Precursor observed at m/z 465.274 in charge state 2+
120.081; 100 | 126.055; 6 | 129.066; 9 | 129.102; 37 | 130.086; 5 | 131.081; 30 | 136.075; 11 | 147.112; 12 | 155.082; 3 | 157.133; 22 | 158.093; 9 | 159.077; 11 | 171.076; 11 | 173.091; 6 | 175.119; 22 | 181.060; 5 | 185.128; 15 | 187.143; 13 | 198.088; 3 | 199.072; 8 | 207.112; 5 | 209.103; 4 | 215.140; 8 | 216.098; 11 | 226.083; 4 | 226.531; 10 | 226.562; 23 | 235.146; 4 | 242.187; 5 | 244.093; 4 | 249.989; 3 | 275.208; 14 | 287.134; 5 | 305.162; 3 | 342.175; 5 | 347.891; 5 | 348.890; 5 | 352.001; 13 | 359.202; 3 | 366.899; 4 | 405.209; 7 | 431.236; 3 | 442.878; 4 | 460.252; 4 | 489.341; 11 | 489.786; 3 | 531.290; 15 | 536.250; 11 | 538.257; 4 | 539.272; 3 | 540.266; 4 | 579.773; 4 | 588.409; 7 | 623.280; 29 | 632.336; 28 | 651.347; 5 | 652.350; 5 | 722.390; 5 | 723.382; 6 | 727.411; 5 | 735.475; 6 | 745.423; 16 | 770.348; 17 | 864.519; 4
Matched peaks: 175.119 y1 +R; 359.202 y3 +PS; 460.252 y4 +T; 531.290 y5 +A; 632.336 y6 +T; 745.423 y7 +L; 185.128 b2 +AL; 158.093 y1-NH3; 342.175 y3-NH3; 727.411 y7-H2O; 157.133 a2
Candidate sequences:
* ALLTATPSR: 0.99
Modifications: none; Intensity explained: 21%; Cleavages seen: 6 of 8; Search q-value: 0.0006; Neutral mass: 928.533 Da
Probably mixed in: TNAENEFVTIKK (3+, m/z 465.25): 147.112 y1; 216.098 b2; 275.208 y2; 287.134 b3; 489.341 y4; 588.409 y5; 735.475 y6; 864.519 y7

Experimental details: The sample material stems from Fomitopsis pinicola. Peptides were generated by digestion with trypsin. Recorded on Orbitrap Exploris 480.